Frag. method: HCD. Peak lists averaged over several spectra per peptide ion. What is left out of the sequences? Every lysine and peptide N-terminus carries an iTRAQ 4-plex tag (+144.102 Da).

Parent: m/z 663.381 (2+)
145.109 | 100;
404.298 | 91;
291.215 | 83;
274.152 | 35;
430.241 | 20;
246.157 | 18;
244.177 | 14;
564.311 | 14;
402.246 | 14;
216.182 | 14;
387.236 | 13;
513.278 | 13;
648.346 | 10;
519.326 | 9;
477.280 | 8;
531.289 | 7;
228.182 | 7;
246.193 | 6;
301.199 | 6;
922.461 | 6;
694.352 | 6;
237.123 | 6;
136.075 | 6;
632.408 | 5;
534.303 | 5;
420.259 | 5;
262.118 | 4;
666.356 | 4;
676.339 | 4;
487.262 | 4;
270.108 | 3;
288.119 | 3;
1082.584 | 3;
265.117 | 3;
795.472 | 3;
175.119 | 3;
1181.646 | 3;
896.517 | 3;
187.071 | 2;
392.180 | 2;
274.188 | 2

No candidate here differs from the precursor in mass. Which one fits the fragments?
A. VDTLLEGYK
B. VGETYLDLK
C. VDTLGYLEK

B - VGETYLDLK.

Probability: 0.99
Assignments: immonium Y = 136.075 | intact tag = 145.109 | internal-GE = 187.071 | a1 = 216.182 | internal-TY-28 = 237.123 | b1 = 244.177 | internal-TY = 265.117 | internal-GET-18 = 270.108 | y1-17 = 274.188 | internal-GET = 288.119 | y1 = 291.215 | b2 = 301.199 | internal-YLD = 392.180 | a3 = 402.246 | y2 = 404.298 | b3 = 430.241 | y3 = 519.326 | b4 = 531.289 | y4 = 632.408 | a5 = 666.356 | b5-18 = 676.339 | b5 = 694.352 | y5 = 795.472 | y6 = 896.517 | b7 = 922.461 | y8 = 1082.584